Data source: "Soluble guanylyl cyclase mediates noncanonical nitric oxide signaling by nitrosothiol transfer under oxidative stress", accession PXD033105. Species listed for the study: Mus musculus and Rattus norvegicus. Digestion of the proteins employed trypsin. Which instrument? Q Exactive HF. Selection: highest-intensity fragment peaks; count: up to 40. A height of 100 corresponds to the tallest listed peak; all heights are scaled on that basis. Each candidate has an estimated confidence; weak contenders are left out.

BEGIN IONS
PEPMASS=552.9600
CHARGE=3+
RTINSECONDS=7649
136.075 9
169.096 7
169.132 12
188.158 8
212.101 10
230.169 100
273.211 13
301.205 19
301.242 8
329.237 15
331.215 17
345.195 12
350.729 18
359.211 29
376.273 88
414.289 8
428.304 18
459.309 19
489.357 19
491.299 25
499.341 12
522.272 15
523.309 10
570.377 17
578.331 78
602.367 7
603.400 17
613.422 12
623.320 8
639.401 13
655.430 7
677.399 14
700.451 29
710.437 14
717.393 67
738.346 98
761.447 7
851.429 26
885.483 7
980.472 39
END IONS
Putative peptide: (tmt)-EYTDLEVSDK(tmt), almost certain
Modified residues: a TMT 6/10/11-plex tag on the N-terminus and a TMT 6/10/11-plex tag on K10
Molecular formula: C67[13C]8H119N13[15N]2O26
Error: -4.7 ppm
Explained intensity: 57%
Bonds covered: 9 of 9
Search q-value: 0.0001
From protein: Reticulon-4 (Rtn4, Q9JK11)
Order taken from the database: none
Ion assignments: y1+ at 376.273; y2+ at 491.299; y3+ at 578.331; y4+ at 677.399; b1+ at 359.211; b2+ at 522.272; b3+ at 623.320; b4+ at 738.346; b5+ at 851.429; b6+ at 980.472; a1+ at 331.215; imm. Y at 136.075; intact tag at 230.169